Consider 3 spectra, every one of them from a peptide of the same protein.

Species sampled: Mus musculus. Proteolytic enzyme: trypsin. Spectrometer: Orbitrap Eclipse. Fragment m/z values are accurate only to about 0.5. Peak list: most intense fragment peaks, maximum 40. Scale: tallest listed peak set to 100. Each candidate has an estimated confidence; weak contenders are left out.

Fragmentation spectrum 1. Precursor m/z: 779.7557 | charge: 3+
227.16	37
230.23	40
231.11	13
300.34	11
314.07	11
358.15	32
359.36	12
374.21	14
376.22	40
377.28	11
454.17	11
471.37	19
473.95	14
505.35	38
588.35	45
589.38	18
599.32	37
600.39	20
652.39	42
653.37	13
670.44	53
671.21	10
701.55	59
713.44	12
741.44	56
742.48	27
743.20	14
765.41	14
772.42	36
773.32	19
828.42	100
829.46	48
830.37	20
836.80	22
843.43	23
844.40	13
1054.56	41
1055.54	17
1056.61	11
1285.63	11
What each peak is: {"300.34": "b3(2+)", "358.15": "b1", "376.22": "y1", "377.28": "y1 13C", "471.37": "b2", "505.35": "y2", "599.32": "b3", "652.39": "y3", "670.44": "b4", "713.44": "a5", "741.44": "b5", "742.48": "b5 13C", "765.41": "y4", "828.42": "b6", "829.46": "b6 13C", "843.43": "b14(2+)", "1054.56": "b8", "1055.54": "b8 13C", "1285.63": "b10-NH3"}
Peptide: (+229.16)-QLQAASPEFTQAAIM(+15.99)EK(+229.16) (near certain, 99%)

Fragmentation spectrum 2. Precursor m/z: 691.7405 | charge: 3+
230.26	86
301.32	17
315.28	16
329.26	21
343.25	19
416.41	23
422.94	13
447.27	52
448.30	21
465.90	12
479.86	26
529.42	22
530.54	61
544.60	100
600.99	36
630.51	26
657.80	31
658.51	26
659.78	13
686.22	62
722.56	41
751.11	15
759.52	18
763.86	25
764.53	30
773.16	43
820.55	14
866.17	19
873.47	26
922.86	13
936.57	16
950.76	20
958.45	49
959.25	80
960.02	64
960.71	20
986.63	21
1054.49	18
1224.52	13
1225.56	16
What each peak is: {"315.28": "a1", "343.25": "b1", "416.41": "y3", "422.94": "b4(2+)", "479.86": "b5(2+)", "529.42": "y4", "544.60": "b6(2+)", "600.99": "b7(2+)", "630.51": "y5", "657.80": "b8(2+)", "686.22": "precursor-H2O(3+)", "722.56": "b9(2+)", "759.52": "y6", "773.16": "b10(2+)", "820.55": "b11-H2O(2+)", "866.17": "y13(2+)", "873.47": "y7", "958.45": "b5", "986.63": "y8"}
Peptide: (+229.16)-LK(+229.16)GSNELNETLLQR (near certain, 99%)

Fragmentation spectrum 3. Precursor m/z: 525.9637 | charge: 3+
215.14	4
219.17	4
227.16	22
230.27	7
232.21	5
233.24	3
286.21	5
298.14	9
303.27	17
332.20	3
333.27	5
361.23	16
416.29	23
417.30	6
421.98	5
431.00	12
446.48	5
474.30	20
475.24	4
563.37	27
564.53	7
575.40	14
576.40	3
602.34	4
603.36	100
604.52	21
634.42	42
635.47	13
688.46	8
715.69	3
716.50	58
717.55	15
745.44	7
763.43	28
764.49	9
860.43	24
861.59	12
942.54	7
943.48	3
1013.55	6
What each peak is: {"215.14": "y2-NH3", "232.21": "y2", "286.21": "y3-NH3", "303.27": "y3", "333.27": "a1", "361.23": "b1", "416.29": "y4", "417.30": "y4 13C", "431.00": "y8(2+)", "474.30": "b2", "475.24": "b2 13C", "563.37": "y5", "564.53": "y5 13C", "575.40": "a3", "603.36": "b3", "604.52": "b3 13C", "634.42": "y6", "635.47": "y6 13C", "688.46": "a4", "716.50": "b4", "717.55": "b4 13C", "745.44": "y7-H2O", "763.43": "y7", "764.49": "y7 13C", "860.43": "y8", "861.59": "y8 13C", "942.54": "b6", "943.48": "b6 13C", "1013.55": "b7"}
Peptide: (+229.16)-MLELPEAFLAGR (near certain, 99%)

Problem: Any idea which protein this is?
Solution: Aromatic-L-amino-acid decarboxylase (Ddc, O88533).

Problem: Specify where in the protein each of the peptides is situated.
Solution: MLELPEAFLAGR (125-136), QLQAASPEFTQAAIMEK (166-182), LKGSNELNETLLQR (413-426).

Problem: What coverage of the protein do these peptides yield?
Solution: Coverage by residue: 43 of 480 (9%).